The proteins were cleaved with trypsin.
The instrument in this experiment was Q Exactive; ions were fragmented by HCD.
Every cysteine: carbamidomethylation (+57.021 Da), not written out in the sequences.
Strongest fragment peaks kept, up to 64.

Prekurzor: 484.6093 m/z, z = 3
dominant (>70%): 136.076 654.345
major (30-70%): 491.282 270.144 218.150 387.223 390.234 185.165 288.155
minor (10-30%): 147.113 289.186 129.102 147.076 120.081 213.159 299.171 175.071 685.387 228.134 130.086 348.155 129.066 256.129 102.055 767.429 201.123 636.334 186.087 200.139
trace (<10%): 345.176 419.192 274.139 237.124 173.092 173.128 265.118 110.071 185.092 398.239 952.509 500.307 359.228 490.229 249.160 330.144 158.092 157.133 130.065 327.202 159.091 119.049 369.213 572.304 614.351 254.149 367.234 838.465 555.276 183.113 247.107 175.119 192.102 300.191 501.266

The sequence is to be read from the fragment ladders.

Precursor at m/z 484.6093 and 3+, hence neutral mass 1450.806 Da.

From the C-terminus, the y series, with water plus one proton (19.018) as its origin:
y1 147.113: +128.095 = K
y2 218.150: +71.037 = A
y3 289.186: +71.036 = A
y4 390.234: +101.048 = T
y5 491.282: +101.048 = T
y6 654.345: +163.063 = Y
y7 767.429: +113.084 = L/I
y8 838.465: +71.036 = A
y9 952.509: +114.044 = N
What remains between the final y ion and the whole peptide (MH+)? 499.30 = an unresolved gap

b ladder, read from the N-terminal end, beginning with a proton (1.007):
b2 175.071: +174.064 = perhaps S + S
b3 288.155: +113.084 = L/I
b4 387.223: +99.068 = V
b5 500.307: +113.084 = L/I
b6 614.351: +114.044 = N
b7 685.387: +71.036 = A

These singly charged ions give only part of the sequence: [174.064]LVLNALYTTAAK. Mass does not tell L from I, so L stands for either.

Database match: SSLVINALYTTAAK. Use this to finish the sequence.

174.064: SS, 174.064 by calculation
Peptide mass: 1450.803 Da (calculated).

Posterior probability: 0.99
Fragment ions:
129.102 → y1-H2O
130.086 → y1-NH3
136.076 → imm Y
147.076 → a2
147.113 → y1
158.092 → int NA-CO
173.092 → int TA
175.071 → b2
185.165 → int LV-CO
186.087 → int NA
200.139 → y2-H2O
201.123 → y2-NH3
213.159 → int LV
218.150 → y2
228.134 → int IN
237.124 → int YT-CO
247.107 → int YT-H2O
256.129 → int TTA-H2O
265.118 → int YT
270.144 → b3-H2O
274.139 → int TTA
288.155 → b3
289.186 → y3
299.171 → int INA
300.191 → int SLV
327.202 → int VIN
345.176 → int TTAA
359.228 → a4
369.213 → b4-H2O
387.223 → b4
390.234 → y4
398.239 → int VINA
491.282 → y5
500.307 → b5
614.351 → b6
636.334 → y6-H2O
654.345 → y6
685.387 → b7
767.429 → y7
838.465 → y8
952.509 → y9